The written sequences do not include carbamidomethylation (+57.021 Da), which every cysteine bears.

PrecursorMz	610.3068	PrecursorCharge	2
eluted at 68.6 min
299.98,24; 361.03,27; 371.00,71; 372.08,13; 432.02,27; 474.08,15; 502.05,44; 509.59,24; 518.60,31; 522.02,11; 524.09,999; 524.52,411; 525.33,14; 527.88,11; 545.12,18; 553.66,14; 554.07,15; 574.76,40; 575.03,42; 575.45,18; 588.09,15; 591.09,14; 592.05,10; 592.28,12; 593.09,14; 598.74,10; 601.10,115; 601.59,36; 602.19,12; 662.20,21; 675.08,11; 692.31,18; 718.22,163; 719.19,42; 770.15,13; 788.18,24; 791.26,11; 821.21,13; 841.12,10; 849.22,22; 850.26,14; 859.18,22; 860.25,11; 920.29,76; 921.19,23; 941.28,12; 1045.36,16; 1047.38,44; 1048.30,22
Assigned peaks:
361.03: y2 +WR
432.02: y3 +A
1047.38: y8
524.09: y8^2+
574.76: y9^2+ +T
788.18: b7
859.18: b8 +A
371.00: a4
601.10: parent-H2O^2+
860.25: b8 M+1
1048.30: y8 M+1
Putative IDs:
1) ATPEEFIAWR, 0.99
Molecular formula: C57H82N14O16
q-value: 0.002
Order not shown by the fragments: P3-I7, W9-R10

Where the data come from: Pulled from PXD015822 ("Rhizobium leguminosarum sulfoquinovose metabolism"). Organism of origin: Rhizobium cf. leguminosarum. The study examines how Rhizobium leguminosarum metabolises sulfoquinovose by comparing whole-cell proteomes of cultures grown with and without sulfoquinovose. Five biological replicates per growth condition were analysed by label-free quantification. Sample conditions: material: whole cell lysate; treatment: sulfoquinovose. Enzymatic digestion was performed using trypsin. Spectra were acquired by CID fragmentation; the instrument was LTQ Orbitrap Elite. MS2 resolution: low (0.5 m/z tolerance).